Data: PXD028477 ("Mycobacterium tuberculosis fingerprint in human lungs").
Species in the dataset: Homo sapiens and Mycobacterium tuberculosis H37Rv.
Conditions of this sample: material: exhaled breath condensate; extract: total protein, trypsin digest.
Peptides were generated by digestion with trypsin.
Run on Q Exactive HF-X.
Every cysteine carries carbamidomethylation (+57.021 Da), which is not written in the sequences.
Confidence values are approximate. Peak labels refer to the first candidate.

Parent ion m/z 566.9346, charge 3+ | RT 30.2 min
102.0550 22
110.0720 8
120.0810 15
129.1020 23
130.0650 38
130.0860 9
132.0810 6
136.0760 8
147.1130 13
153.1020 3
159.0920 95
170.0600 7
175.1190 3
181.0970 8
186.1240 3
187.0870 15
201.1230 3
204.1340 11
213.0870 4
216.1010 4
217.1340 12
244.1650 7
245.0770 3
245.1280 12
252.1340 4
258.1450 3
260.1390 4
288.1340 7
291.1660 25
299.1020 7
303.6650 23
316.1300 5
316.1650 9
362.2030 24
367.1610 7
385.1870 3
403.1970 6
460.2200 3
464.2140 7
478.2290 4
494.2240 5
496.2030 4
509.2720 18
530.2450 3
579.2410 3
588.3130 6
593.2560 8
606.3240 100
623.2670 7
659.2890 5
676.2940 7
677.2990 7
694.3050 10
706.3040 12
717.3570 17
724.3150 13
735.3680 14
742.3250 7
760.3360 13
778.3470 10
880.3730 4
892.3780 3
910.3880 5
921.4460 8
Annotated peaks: {"147.1130": "y(1) +K", "204.1340": "y(2) +G", "291.1660": "y(3) +S", "362.2030": "y(4) +A", "509.2720": "y(5) +F", "606.3240": "y(6) +P", "303.6650": "y(6)^2", "735.3680": "y(7) +E", "921.4460": "y(8) +W", "677.2990": "b(5)", "778.3470": "b(6) +T", "129.1020": "y(1)-18", "130.0860": "y(1)-17", "186.1240": "y(2)-18", "588.3130": "y(6)-18", "717.3570": "y(7)-18", "530.2450": "b(4)-18", "659.2890": "b(5)-18", "760.3360": "b(6)-18", "217.1340": "int. PF-28", "245.0770": "int. DE", "245.1280": "int. PF", "260.1390": "int. TW-28", "288.1340": "int. TW", "316.1300": "int. WE", "316.1650": "int. PFA", "403.1970": "int. PFAS", "460.2200": "int. PFASG", "102.0550": "imm(E)", "120.0810": "imm(F)", "159.0920": "imm(W)"}
Putative IDs:
- K[Hex]AADETWEPFASGK - 85%
Chemical formula: C75H111N17O28
Calculated monoisotopic mass: 1697.7784 Da
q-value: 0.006
Measured neutral mass: 1697.782 Da
Order taken from the database: K1-E5